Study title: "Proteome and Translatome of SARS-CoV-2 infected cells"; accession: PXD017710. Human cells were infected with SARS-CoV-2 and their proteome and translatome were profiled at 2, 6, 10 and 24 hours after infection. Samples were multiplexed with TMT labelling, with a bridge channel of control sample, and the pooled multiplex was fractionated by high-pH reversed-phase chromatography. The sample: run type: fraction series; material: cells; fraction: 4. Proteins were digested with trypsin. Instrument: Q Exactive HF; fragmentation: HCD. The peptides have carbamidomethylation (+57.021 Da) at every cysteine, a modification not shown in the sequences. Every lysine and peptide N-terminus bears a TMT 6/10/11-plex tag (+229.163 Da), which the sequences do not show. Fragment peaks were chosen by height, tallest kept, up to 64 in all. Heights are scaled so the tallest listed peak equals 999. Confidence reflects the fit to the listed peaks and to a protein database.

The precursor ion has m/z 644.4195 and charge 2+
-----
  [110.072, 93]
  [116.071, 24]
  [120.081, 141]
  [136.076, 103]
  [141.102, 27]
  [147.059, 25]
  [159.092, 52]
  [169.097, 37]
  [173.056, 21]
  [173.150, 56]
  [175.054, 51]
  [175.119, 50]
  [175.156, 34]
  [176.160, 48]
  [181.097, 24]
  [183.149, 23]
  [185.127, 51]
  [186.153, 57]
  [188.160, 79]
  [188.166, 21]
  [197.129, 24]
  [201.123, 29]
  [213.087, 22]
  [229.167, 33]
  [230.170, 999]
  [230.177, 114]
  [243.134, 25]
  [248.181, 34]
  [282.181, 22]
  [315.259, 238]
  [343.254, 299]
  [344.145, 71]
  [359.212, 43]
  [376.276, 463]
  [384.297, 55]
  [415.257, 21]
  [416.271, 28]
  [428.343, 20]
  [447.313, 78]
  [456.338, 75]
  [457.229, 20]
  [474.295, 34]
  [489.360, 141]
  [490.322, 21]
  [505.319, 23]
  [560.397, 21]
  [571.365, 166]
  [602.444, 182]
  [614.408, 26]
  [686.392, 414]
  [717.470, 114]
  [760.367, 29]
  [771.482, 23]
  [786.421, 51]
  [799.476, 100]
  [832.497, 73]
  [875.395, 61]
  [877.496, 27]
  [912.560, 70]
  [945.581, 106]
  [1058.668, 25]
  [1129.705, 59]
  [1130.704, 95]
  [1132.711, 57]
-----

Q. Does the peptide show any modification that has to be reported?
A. No, nothing to report.

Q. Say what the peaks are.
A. 376.28 [y1], 489.36 [y2], 602.44 [y3], 717.47 [y4], 832.50 [y5], 945.58 [y6], 343.25 [b1], 456.34 [b2], 571.37 [b3], 686.39 [b4], 799.48 [b5], 912.56 [b6], 315.26 [a1], 428.34 [a2], 771.48 [a5], 344.15 [int IDD], 457.23 [int IDDL], 230.17 [tag ion]

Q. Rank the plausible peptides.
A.
1. IIDDLLK | confident

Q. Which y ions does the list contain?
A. y1, y2, y3, y4, y5 and y6.